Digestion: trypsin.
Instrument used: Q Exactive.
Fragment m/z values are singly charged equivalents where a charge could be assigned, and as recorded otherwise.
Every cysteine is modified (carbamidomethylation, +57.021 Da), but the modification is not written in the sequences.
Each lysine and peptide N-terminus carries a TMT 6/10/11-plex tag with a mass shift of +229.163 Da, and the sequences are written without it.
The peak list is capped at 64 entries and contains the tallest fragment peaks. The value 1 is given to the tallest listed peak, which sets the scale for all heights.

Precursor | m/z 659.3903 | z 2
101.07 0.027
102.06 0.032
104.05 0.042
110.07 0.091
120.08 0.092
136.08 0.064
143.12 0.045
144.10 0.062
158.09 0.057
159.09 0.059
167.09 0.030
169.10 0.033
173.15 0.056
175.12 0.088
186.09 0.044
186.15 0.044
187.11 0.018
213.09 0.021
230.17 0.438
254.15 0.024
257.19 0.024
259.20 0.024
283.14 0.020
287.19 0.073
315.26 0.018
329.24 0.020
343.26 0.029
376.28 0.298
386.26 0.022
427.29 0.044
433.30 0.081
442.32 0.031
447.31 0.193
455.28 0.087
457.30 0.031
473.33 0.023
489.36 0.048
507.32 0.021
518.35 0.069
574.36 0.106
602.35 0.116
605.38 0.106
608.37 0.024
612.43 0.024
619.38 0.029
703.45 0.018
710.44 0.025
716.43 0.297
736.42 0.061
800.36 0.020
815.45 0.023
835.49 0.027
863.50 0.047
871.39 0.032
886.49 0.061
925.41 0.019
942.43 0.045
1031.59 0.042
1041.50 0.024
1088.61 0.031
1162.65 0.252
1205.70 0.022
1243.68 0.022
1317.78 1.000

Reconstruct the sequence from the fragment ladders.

Converting the precursor at m/z 659.3903 (2+) to neutral mass gives 1316.766 Da.

Reading the y ions from the C-terminus, with water plus a proton (19.018) as the start:
y1 376.28: +357.26 = K(+229.16)
y2 433.30: +57.02 = G
y3 619.38: +186.08 = W
y4 716.43: +97.05 = P
y5 863.50: +147.07 = F
y7 1031.59: +168.09 = perhaps A + P (order unknown)
From the final y ion to the whole peptide (MH+): 286.18 = G with the terminal +229.16

b ladder, starting at 1.007 for a proton, read from the N-terminus:
b1 287.19: +286.18 = G with the terminal +229.16
b3 455.28: +168.09 = perhaps A + P (order unknown)
b4 602.35: +147.07 = F

Reading, N- to C-terminus: G<168.09>FPWGK (unresolved stretches are given as masses).

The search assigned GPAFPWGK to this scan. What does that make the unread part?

PA accounts for the 168.09 gap (calc. 168.090).
Its calculated mass is 1316.765 Da, and the precursor gives 1316.766.

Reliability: confident
Fragment matches:
immonium F 120.08
immonium W 159.09
tag ion 230.17
a1 259.20
b1 287.19
y1 376.28
a3 427.29
y2 433.30
b3 455.28
a4 574.36
b4 602.35
y3 619.38
y4 716.43
y5 863.50
y7 1031.59
precursor 1317.78